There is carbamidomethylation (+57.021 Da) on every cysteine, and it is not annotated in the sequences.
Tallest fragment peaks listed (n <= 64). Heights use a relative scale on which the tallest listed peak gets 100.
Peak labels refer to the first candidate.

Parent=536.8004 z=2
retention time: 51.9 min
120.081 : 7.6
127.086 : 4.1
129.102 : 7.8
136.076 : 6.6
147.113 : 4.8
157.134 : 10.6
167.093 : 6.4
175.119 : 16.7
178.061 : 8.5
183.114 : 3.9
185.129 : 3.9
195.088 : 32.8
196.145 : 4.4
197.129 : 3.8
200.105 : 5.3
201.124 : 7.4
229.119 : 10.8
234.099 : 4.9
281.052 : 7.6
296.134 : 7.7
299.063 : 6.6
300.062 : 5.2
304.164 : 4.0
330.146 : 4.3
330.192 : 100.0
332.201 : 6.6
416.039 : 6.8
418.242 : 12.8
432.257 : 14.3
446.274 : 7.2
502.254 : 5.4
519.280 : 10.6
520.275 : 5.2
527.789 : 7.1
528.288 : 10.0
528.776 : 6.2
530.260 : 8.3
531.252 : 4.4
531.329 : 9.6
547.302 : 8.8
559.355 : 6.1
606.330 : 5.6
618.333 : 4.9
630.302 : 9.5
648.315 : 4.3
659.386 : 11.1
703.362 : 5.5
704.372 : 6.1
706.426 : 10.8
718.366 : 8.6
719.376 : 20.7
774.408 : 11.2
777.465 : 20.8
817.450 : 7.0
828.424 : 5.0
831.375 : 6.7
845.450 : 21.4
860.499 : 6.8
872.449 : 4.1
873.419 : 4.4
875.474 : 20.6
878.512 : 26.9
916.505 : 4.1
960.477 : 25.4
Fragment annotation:
| m/z | ion |
|---|---|
| 175.119 | y1 +R |
| 446.274 | y4 +VAT |
| 559.355 | y5 +L |
| 706.426 | y6 +F |
| 777.465 | y7 +A |
| 878.512 | y8 +T |
| 195.088 | b2 +GH |
| 296.134 | b3 +T |
| 860.499 | y8-H2O |
| 167.093 | a2 |
| 527.789 | p-H2O 2+ |
| 528.288 | p-NH3 2+ |
| 120.081 | immonium F |
First choice: GHTAFLVATR, near certain, 99%
Modified residues: none | Share of listed intensity explained: 25% | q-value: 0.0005 | Protein: tRNA (adenine(58)-N(1))-methyltransferase TrmI (trmI, P9WFZ1) | Observed mass: 1071.586 Da | Order not fixed by the main ion series: G1-H2, V7-T9
Looks chimeric with: IDADQLGVSR (2+), giving b2 229.119, y4 418.242, y5 531.329, y6 659.386, y7 774.408, y8 845.450, y9 960.477

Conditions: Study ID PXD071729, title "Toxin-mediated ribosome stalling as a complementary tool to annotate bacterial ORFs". Sample: Mycobacterium tuberculosis H37Rv. The protein sample was treated with trypsin for digestion. Recorded on Orbitrap Eclipse.